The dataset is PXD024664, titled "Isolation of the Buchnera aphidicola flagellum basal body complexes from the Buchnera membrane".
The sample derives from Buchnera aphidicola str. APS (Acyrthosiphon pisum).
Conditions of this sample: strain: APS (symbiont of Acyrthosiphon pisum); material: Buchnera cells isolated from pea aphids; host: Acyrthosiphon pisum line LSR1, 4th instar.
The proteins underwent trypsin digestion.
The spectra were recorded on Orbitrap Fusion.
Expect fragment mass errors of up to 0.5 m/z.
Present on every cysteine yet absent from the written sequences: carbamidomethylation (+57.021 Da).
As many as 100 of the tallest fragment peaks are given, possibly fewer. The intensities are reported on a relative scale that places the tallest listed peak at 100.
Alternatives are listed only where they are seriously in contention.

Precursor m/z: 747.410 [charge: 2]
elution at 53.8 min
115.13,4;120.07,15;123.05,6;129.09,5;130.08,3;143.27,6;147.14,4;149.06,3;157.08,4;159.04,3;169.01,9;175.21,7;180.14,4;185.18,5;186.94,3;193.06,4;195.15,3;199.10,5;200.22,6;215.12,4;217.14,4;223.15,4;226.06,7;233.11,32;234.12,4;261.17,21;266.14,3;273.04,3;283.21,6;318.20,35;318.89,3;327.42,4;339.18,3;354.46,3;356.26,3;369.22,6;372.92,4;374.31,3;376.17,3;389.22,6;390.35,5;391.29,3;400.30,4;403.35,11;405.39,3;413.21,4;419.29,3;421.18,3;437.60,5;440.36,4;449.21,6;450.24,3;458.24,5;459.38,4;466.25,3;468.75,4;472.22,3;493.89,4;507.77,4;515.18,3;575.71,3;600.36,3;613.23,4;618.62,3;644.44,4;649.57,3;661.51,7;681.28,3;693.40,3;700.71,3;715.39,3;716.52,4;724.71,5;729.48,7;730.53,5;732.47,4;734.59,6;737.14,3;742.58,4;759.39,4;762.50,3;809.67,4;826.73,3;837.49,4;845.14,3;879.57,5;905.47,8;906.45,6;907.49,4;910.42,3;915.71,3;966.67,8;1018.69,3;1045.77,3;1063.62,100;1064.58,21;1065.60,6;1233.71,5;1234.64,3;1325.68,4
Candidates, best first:
1. FIGIPSFAPEIFR: 0.99
Modified residues: none | Calculated monoisotopic mass: 1492.8078 Da | Matched intensity: 42% | From protein: Peptide chain release factor 3 (prfC, P57608) | Residues: 384-396 | Residues the ladder does not order: F1-I2, P9-F12
Identified fragments:
y1 175.21
a2 233.11
b2 261.17
b3 318.20
a4 403.35
y5-17 644.44
y5 661.51
y6 732.47
b7 762.50
y7 879.57
y8 966.67
y9 1063.62
y9 M+1 1064.58
y11 1233.71
y11 M+1 1234.64